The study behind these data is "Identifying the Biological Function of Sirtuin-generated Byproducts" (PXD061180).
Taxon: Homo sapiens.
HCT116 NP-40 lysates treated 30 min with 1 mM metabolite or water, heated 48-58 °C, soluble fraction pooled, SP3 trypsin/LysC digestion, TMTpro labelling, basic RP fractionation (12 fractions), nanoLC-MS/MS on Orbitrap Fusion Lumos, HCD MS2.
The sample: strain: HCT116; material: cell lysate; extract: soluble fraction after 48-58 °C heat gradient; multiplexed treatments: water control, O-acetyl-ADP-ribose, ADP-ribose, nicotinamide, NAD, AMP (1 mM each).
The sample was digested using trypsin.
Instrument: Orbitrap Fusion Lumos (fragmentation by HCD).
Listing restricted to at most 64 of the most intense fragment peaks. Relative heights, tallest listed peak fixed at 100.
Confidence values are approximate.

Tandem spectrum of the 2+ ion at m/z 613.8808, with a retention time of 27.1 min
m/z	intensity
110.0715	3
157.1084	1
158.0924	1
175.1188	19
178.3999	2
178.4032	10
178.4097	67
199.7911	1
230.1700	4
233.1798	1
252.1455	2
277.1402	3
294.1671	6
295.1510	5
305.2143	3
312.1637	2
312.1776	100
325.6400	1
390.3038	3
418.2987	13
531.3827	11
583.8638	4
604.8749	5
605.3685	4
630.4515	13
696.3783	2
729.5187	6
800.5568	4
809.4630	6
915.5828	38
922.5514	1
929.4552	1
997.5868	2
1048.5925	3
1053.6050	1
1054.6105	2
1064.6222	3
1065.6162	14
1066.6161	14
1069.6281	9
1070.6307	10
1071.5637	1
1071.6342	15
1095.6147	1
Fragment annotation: 110.07: imm H | 157.11: y1-18 | 158.09: y1-17 | 175.12: y1 | 294.17: y2-18 | 295.15: y2-17 | 305.21: tag ion | 312.18: y2 | 390.30: a1 | 418.30: b1 | 531.38: b2 | 604.87: precursor-18^2 | 605.37: precursor-17^2 | 630.45: b3 | 696.38: y6 | 729.52: b4 | 800.56: b5 | 809.46: y7 | 915.58: b6
Plausible peptides:
1) [+304.2071]-LLVVADHR (confidence 0.99)
Chemical formula: C49[13C]7H96N14[15N]2O14 | Theoretical neutral mass: 1225.7467 Da | Error: +0.2 ppm | Explained intensity: 58% | Protein: Disintegrin and metalloproteinase domain-containing protein 17 (ADAM17, P78536) | Taxon: Homo sapiens | Neutral mass: 1225.747 Da